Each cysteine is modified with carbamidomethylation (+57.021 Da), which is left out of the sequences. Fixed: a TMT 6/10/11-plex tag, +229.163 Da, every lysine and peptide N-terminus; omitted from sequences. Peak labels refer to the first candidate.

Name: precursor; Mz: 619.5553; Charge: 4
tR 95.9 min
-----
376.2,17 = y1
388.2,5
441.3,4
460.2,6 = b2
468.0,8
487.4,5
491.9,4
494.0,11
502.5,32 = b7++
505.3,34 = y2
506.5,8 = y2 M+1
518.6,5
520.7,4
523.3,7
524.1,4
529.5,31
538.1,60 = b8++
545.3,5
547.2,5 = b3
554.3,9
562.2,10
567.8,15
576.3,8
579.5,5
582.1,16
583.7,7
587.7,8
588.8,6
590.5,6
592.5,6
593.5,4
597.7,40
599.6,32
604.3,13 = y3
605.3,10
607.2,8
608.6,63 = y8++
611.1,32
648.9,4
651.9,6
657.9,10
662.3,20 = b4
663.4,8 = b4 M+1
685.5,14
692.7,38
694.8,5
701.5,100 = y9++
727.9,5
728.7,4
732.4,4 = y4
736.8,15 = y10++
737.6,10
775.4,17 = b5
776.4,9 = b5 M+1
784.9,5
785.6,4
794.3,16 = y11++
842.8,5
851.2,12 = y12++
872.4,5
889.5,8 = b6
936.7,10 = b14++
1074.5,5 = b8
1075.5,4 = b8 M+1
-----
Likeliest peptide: MVSDINNAWGCLEQVEK plus an aluminium ion in place of three protons (+23.958 Da), site not determined
Confidence: fairly high, 90%
Lower-ranked matches: none found
Protein match: Alpha-actinin-1 (ACTN1, P12814) | Protein's organism: Homo sapiens | Observed mass: 2474.192 Da

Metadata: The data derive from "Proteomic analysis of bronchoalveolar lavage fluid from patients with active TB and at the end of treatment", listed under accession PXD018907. Organism: Homo sapiens. Sample details: material: bronchoalveolar lavage fluid supernatant; mixed groups: active TB pretreatment and end of treatment in one TMT set; extract: albumin and IgG depleted, C18 StageTip fractionated peptides; fraction: fraction 5. The peptides result from digestion with trypsin. Fragment spectra were generated by CID and measured on Orbitrap Fusion Lumos. Fragments were measured at unit resolution, so match them within 0.5 m/z.